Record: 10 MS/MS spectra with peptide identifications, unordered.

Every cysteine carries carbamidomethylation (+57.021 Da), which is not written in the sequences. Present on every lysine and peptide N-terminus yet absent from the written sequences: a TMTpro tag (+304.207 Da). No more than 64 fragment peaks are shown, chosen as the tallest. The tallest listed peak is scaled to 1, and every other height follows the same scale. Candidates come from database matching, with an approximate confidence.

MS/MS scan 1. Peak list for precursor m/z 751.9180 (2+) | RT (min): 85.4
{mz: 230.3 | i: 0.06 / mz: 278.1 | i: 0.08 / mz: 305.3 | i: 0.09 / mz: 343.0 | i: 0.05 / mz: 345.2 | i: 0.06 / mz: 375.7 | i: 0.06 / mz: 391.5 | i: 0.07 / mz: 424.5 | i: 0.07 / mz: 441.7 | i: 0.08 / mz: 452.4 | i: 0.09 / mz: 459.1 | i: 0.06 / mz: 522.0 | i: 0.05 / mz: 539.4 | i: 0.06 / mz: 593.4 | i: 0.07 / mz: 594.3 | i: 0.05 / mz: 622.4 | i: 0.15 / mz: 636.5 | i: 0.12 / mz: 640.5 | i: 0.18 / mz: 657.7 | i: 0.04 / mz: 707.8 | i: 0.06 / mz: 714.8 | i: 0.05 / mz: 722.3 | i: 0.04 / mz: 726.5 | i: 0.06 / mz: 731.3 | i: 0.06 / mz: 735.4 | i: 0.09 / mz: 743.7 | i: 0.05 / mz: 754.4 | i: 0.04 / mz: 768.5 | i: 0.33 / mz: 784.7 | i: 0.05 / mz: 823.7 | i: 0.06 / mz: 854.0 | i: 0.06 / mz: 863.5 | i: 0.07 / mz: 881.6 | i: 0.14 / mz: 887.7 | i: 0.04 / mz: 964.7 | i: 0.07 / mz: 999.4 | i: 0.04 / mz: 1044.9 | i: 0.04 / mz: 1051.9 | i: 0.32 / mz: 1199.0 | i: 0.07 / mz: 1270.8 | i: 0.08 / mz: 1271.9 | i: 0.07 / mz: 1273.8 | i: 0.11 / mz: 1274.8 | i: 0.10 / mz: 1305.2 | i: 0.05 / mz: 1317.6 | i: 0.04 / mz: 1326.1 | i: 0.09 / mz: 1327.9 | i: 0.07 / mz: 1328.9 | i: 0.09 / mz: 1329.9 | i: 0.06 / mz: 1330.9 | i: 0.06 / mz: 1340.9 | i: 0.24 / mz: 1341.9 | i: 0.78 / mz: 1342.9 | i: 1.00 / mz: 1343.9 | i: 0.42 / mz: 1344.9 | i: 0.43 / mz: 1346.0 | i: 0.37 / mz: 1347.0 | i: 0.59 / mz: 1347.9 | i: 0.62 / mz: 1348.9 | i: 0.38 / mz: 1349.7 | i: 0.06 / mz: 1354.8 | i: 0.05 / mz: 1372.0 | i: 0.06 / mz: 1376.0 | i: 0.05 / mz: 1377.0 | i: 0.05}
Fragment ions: 345.2 y3; 424.5 a1; 452.4 b1; 539.4 b2; 622.4 y5 or b3-H2O; 640.5 b3; 735.4 y6; 768.5 b4; 881.6 b5; 964.7 y8; 1051.9 y9; 1328.9 b9; 1329.9 b9 M+1
Interpretation: FSTQIYNLGR
Chance of being right: 99%
Modified residues: only the fixed ones | Elemental formula: C62[13C]7H108N16[15N]2O19

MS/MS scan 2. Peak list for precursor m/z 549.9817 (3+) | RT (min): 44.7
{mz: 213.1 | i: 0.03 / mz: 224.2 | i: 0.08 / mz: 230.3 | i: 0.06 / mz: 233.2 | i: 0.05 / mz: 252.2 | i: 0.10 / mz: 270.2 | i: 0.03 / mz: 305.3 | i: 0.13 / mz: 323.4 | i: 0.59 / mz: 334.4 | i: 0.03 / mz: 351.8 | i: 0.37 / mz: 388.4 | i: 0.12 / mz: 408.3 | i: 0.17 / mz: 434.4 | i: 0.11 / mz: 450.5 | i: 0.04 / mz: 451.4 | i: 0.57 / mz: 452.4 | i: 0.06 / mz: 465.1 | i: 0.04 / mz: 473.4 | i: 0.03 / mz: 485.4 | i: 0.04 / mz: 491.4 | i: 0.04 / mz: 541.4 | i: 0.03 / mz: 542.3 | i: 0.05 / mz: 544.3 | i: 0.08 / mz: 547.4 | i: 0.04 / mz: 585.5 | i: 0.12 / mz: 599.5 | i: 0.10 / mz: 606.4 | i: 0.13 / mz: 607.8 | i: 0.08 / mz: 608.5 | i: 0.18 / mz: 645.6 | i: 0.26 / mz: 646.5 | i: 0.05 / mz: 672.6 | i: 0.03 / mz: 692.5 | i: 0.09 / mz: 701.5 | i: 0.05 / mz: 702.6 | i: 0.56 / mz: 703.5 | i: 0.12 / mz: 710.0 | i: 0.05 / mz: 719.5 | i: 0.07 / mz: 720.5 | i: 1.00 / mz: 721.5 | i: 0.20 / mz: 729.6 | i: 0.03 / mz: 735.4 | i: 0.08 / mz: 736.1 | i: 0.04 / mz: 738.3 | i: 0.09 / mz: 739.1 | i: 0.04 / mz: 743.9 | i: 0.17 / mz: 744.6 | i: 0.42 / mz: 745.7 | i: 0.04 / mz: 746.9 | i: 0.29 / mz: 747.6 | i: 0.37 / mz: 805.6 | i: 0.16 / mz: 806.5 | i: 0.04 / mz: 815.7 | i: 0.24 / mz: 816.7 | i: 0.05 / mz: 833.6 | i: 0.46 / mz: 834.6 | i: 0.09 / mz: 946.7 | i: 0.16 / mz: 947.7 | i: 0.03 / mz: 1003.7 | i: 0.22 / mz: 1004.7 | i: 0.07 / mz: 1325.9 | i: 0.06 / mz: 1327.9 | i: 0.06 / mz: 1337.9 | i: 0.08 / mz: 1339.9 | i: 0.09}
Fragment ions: 434.4 b1; 451.4 y1; 452.4 y1 M+1; 544.3 precursor-H2O+++; 547.4 b2; 599.5 b8++
Interpretation: EIGVQNHDK
Chance of being right: 90%
Modified residues: only the fixed ones | Elemental formula: C59[13C]14H120N16[15N]4O22

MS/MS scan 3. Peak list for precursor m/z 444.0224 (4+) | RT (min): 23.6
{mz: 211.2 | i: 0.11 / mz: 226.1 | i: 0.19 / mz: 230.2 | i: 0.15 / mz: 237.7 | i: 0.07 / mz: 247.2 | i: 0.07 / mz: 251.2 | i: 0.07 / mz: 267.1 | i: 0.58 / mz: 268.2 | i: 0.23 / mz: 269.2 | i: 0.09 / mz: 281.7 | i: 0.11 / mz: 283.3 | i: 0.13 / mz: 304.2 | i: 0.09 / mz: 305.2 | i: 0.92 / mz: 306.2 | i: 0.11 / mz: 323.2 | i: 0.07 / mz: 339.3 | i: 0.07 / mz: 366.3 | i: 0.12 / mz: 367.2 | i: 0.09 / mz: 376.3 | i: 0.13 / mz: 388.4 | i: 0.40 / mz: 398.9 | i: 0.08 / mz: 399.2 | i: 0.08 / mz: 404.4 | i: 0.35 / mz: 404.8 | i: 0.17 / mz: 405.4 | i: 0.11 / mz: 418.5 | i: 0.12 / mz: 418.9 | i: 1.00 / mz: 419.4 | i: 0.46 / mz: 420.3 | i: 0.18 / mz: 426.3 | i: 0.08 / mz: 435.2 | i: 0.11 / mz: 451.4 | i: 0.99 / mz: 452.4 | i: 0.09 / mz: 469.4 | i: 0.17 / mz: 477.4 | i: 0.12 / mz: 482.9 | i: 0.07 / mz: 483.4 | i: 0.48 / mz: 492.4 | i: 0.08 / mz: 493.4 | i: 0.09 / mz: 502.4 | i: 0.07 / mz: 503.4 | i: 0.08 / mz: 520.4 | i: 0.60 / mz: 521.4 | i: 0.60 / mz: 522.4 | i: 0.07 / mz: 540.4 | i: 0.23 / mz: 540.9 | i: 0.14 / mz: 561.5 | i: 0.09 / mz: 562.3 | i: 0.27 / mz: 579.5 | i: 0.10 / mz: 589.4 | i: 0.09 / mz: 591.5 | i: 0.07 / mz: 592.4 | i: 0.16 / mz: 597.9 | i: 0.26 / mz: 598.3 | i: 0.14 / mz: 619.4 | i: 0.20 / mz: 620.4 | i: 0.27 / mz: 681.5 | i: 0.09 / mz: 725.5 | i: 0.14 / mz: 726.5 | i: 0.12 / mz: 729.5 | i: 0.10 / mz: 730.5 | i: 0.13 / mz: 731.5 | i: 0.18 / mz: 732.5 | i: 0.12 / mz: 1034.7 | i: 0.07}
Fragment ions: 226.1 y1++; 376.3 a1; 404.4 b1; 404.8 y4++; 418.9 b2++; 451.4 y1; 452.4 y1 M+1; 469.4 y5++; 483.4 b3++; 540.4 b4++; 561.5 y2-H2O; 562.3 y2-NH3; 579.5 y2; 597.9 b5++
Interpretation: VKENDQK
Chance of being right: 99%
Modified residues: only the fixed ones | Elemental formula: C59[13C]21H136N14[15N]6O23

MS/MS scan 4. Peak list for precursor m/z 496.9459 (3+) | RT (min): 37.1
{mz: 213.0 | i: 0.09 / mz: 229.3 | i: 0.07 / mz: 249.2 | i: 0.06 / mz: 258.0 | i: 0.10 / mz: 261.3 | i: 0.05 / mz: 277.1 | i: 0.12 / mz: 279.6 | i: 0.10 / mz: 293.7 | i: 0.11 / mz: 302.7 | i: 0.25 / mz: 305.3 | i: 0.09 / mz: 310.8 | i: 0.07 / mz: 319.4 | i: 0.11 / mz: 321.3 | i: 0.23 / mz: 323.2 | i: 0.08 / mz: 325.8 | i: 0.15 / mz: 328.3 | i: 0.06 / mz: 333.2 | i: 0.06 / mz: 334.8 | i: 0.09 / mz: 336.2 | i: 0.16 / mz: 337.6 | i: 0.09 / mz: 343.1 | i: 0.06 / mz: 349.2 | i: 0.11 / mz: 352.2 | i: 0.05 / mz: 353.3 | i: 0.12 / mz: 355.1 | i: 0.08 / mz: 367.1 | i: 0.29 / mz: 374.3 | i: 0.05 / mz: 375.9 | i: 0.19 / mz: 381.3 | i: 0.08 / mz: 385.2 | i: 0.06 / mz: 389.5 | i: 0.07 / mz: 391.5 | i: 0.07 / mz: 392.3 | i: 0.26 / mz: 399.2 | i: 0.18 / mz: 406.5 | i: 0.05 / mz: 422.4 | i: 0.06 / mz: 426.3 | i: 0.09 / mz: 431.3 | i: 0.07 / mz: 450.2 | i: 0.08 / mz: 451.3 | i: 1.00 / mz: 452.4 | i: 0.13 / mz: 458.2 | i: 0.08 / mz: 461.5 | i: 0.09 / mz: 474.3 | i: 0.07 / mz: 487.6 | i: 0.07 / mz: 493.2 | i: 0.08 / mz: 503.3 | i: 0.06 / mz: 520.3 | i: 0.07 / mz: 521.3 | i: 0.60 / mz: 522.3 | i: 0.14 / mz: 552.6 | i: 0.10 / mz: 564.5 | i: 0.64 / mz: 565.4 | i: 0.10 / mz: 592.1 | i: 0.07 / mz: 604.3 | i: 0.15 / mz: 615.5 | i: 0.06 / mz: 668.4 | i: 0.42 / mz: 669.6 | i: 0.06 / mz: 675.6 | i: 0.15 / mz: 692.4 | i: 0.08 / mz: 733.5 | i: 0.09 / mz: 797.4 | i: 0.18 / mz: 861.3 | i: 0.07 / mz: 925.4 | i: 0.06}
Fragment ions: 392.3 b1; 399.2 b4++; 451.3 y1; 452.4 y1 M+1; 503.3 b2-H2O; 521.3 b2; 522.3 b2 M+1; 564.5 y2; 565.4 y2 M+1; 668.4 b3; 669.6 b3 M+1; 692.4 y3; 797.4 b4; 925.4 b5
Interpretation: SEM(ox)EQLK
Chance of being right: 99%
Modified residues: oxidation on M3 | Elemental formula: C51[13C]14H111N11[15N]4O21S

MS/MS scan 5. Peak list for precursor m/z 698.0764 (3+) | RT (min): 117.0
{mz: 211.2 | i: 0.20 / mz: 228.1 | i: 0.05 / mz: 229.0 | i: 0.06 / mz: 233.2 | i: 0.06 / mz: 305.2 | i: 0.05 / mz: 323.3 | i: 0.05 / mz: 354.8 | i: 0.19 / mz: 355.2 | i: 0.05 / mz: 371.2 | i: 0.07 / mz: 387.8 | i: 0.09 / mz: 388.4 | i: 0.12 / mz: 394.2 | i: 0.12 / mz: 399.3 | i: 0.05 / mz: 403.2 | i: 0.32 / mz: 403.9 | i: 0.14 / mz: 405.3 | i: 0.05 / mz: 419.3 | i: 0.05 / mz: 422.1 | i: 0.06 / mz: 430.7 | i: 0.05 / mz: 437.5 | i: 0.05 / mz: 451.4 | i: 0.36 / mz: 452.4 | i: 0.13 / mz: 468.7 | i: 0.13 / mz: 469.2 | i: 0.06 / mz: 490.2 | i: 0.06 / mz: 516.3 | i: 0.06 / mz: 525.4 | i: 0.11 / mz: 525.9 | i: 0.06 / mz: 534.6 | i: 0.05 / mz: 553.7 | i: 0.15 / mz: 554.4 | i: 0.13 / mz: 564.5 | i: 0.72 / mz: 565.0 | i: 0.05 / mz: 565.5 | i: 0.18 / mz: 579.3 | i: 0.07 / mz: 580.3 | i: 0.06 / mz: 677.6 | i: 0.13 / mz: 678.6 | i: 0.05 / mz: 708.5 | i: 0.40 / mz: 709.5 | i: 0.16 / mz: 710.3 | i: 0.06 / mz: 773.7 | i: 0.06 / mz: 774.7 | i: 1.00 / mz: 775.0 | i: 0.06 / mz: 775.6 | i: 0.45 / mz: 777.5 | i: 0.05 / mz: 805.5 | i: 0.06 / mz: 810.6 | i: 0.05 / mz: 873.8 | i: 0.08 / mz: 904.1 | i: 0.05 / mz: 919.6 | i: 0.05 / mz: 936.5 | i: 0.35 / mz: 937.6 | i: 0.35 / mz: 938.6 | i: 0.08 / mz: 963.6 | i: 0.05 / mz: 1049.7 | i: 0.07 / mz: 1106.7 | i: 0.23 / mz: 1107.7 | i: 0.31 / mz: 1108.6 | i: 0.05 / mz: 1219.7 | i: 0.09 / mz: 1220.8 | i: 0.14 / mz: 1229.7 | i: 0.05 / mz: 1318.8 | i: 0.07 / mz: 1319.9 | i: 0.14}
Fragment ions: 354.8 b3++; 387.8 y4++; 403.2 b4++; 419.3 b1; 437.5 y5++; 451.4 y1; 452.4 y1 M+1; 525.4 b6++; 553.7 b7++; 564.5 y2; 579.3 b2; 677.6 y3; 678.6 y3 M+1; 708.5 b3 or b10++; 774.7 y4; 777.5 a4; 805.5 b4; 873.8 y5; 936.5 b5; 1049.7 b6; 1106.7 b7; 1219.7 b8; 1318.8 b9
Interpretation: NCEPMIGLVPILK
Chance of being right: 99%
Modified residues: only the fixed ones | Elemental formula: C82[13C]14H164N18[15N]4O24S2

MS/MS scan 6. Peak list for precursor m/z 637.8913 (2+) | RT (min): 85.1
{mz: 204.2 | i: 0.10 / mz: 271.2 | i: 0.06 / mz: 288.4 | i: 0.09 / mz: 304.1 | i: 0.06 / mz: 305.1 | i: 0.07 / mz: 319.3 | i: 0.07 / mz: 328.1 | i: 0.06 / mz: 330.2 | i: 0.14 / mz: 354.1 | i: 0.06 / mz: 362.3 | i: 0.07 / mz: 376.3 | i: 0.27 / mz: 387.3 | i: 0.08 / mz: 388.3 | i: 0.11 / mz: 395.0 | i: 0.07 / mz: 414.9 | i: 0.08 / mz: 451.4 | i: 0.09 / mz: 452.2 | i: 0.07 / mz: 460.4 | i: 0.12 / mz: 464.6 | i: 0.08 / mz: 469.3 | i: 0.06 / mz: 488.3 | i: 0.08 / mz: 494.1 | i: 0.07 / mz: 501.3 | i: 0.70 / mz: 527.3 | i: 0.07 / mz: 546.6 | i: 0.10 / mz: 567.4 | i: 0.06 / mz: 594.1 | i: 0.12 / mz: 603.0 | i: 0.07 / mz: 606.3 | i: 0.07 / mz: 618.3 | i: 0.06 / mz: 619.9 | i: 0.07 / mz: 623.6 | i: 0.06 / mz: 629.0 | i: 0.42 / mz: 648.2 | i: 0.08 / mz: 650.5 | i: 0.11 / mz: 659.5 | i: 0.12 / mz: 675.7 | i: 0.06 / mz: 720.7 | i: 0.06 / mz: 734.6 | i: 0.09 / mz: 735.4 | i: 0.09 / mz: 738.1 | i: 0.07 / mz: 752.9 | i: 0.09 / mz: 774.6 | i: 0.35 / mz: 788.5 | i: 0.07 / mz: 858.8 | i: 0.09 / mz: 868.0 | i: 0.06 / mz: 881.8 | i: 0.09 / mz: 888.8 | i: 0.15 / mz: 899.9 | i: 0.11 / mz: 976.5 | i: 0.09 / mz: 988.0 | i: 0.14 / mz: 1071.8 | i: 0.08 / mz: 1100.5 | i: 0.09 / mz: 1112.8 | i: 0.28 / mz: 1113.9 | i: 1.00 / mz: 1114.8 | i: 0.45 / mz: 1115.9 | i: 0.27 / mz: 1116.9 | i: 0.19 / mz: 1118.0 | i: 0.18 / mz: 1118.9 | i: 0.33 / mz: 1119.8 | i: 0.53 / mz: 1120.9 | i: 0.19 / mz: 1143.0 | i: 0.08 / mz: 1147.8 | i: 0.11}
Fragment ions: 288.4 y2; 376.3 b1; 387.3 y3; 501.3 y4; 546.6 b3; 629.0 precursor-H2O++; 659.5 b4; 774.6 b5; 888.8 b6; 899.9 y8; 988.0 b7
Interpretation: ALGIDNVLR
Chance of being right: 99%
Modified residues: only the fixed ones | Elemental formula: C50[13C]7H100N14[15N]2O16

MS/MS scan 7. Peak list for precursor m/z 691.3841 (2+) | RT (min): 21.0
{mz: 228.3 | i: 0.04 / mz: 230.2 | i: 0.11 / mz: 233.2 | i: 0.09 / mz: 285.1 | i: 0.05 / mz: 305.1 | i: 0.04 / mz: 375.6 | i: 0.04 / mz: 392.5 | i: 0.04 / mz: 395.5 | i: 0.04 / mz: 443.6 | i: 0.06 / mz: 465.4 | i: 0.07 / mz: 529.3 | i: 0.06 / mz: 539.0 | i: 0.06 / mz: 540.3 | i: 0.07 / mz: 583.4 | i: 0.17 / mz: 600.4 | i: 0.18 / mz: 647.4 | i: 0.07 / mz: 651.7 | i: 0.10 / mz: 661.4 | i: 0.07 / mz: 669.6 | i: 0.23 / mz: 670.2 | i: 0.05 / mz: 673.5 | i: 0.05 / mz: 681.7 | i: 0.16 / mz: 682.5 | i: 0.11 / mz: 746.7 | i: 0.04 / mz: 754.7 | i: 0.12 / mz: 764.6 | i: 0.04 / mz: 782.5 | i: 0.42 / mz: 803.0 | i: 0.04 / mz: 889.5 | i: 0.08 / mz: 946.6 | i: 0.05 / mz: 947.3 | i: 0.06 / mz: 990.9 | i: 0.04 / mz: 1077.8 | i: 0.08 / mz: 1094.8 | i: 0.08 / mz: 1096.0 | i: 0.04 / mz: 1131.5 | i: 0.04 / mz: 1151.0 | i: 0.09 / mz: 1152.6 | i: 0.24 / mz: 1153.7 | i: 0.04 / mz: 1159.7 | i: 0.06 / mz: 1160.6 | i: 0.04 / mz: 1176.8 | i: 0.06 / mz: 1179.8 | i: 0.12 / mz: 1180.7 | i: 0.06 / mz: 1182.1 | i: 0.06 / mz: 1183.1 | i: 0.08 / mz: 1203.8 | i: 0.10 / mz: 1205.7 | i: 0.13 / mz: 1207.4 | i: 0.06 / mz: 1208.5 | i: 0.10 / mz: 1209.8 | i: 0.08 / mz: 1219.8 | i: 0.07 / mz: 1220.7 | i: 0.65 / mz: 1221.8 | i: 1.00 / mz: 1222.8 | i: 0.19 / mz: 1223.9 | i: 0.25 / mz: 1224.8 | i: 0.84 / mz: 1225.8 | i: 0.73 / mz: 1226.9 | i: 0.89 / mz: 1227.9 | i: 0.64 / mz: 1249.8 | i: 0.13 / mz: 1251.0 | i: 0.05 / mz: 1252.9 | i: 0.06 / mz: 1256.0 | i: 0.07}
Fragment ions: 392.5 b1; 465.4 a2; 583.4 y6-NH3; 600.4 y6; 764.6 b5-H2O; 782.5 b5; 889.5 y9; 1179.8 a10
Interpretation: STSTTPGTGLR
Chance of being right: 90%
Modified residues: only the fixed ones | Elemental formula: C51[13C]7H101N15[15N]2O21

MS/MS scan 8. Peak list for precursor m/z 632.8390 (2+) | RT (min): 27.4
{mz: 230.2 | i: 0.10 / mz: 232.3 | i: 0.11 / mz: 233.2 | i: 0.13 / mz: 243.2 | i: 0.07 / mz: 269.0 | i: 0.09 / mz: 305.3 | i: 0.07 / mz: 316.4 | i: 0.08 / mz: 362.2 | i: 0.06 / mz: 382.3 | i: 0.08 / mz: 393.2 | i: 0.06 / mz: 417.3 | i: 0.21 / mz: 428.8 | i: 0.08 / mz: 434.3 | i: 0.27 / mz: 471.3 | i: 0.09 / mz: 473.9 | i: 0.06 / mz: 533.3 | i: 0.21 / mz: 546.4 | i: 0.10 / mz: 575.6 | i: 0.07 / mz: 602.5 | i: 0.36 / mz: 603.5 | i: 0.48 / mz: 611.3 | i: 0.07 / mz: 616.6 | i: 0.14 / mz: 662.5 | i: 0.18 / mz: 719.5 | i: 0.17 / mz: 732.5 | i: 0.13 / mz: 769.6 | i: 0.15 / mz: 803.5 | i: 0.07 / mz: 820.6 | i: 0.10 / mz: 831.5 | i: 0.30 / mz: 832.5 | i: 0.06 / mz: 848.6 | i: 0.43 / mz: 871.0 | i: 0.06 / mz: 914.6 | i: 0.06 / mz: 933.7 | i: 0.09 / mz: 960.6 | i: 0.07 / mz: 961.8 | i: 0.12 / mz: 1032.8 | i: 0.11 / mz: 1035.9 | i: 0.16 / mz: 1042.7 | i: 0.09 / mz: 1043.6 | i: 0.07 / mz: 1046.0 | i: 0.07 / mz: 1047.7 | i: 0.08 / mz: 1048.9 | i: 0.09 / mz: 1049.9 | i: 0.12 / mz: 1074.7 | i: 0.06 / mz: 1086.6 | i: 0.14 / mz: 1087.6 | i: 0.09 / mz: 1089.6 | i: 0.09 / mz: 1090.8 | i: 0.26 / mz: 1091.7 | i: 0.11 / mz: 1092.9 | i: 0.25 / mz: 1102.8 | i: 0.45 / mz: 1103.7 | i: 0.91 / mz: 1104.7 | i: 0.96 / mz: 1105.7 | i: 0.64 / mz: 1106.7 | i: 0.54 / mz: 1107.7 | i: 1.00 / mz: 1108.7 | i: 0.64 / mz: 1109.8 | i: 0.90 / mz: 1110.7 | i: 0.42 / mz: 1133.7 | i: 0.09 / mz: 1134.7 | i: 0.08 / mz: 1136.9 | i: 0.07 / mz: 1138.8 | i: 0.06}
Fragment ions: 417.3 y3; 434.3 b1; 533.3 b2; 546.4 y4; 603.5 y5; 662.5 b3; 719.5 b4; 732.5 y6; 820.6 a5; 831.5 y7; 832.5 y7 M+1; 848.6 b5; 1090.8 b7; 1091.7 b7 M+1
Interpretation: EVEGELER
Chance of being right: 99%
Modified residues: only the fixed ones | Elemental formula: C47[13C]7H90N12[15N]2O20

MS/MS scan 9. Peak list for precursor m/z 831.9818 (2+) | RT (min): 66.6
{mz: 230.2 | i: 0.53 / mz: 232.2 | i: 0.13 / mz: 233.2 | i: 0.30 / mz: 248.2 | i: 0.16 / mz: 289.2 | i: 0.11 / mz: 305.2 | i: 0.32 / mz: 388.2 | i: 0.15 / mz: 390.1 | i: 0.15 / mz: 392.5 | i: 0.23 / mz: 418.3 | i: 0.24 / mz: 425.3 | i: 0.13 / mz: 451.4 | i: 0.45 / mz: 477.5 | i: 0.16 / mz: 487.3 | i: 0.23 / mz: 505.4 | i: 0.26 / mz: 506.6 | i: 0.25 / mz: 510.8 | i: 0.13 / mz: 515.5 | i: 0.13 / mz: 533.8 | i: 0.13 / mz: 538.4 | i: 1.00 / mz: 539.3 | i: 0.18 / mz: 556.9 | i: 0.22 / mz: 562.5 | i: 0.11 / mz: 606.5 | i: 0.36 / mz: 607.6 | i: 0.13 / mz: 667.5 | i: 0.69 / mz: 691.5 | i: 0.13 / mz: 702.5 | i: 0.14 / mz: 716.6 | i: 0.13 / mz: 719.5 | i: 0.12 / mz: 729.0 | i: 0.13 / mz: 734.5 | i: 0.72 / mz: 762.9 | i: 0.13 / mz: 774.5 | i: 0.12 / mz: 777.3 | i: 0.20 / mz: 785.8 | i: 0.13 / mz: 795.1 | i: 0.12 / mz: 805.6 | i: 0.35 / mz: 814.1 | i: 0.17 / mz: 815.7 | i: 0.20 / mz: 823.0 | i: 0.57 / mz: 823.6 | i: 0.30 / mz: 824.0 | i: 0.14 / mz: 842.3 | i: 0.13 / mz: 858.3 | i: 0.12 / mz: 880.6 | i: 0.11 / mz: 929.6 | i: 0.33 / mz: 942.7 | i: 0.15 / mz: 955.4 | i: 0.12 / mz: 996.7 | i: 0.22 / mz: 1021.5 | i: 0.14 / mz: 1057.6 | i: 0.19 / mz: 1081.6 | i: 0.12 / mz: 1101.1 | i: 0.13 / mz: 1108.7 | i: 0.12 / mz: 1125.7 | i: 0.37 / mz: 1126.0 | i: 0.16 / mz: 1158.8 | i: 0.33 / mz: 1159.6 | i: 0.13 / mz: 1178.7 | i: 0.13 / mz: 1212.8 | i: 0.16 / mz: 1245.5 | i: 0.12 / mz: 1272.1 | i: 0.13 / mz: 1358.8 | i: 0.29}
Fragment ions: 392.5 b1; 451.4 y1; 477.5 a2; 505.4 b2; 538.4 y2; 539.3 y2 M+1; 606.5 b3; 607.6 b3 M+1; 667.5 y3; 716.6 b4-H2O; 734.5 b4; 815.7 b5-H2O; 823.0 precursor-H2O++; 929.6 y5; 996.7 b6; 1057.6 y6; 1108.7 b7-NH3; 1125.7 b7; 1158.8 y7; 1159.6 y7 M+1; 1212.8 b8
Interpretation: SLTQVYESK
Chance of being right: 99%
Modified residues: only the fixed ones | Elemental formula: C62[13C]14H125N13[15N]4O23

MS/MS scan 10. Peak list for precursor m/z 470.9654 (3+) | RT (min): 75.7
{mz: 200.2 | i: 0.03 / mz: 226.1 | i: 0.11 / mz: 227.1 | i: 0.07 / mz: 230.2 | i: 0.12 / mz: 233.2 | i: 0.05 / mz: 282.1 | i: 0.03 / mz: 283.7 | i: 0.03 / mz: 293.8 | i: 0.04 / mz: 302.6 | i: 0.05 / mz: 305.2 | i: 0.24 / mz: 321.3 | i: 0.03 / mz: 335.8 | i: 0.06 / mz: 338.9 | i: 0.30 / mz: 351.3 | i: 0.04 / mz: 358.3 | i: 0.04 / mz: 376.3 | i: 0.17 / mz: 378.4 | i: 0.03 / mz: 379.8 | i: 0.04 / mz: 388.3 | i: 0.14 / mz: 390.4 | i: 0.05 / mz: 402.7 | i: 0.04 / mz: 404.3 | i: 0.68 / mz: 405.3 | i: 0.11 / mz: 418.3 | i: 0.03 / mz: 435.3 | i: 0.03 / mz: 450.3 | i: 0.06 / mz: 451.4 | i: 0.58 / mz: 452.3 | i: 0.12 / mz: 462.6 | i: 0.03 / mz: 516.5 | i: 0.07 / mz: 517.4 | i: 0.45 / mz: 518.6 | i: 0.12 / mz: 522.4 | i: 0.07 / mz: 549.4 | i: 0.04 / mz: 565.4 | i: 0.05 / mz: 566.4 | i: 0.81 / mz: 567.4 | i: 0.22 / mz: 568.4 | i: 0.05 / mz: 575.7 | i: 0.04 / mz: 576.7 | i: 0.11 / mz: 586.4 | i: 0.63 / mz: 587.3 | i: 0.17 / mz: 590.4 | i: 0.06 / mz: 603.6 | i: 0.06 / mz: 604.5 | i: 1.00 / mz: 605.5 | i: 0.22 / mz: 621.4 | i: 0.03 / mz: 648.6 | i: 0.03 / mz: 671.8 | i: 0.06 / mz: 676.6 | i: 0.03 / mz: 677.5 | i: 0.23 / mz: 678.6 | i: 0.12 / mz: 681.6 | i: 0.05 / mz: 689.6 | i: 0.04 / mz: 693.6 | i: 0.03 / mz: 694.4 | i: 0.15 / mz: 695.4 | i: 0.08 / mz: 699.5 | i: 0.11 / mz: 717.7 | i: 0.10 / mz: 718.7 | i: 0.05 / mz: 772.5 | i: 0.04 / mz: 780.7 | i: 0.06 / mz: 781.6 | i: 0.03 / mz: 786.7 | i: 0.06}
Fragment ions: 376.3 a1; 404.3 y4++ or b1; 451.4 y1; 452.3 y1 M+1; 517.4 b2; 518.6 b2 M+1; 549.4 y2-NH3; 566.4 y2; 567.4 y2 M+1; 586.4 b3-H2O; 587.3 b3-H2O M+1; 604.5 b3; 605.5 b3 M+1; 677.5 y3-NH3; 678.6 y3-NH3 M+1; 694.4 y3; 695.4 y3 M+1; 699.5 b4-H2O; 717.7 b4; 718.7 b4 M+1
Interpretation: VLSLQDK
Chance of being right: 99%
Modified residues: only the fixed ones | Elemental formula: C51[13C]14H113N11[15N]4O18

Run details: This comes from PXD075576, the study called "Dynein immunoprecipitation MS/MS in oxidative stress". The sample derives from Homo sapiens. The study examines how oxidative stress triggers dynein-driven perinuclear clustering of organelles and whether this changes dynein's protein interactions. Dynein was immunoprecipitated from human cells under oxidative stress and control conditions, and co-precipitated proteins were quantified by TMT multiplexing. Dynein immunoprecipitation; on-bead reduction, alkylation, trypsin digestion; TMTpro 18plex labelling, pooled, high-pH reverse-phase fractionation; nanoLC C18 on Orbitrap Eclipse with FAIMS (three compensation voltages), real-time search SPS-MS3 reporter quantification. Proteins were cut into peptides with trypsin. Instrument = Orbitrap Eclipse; fragmentation = HCD. Fragments were measured at unit resolution, so match them within 0.5 m/z.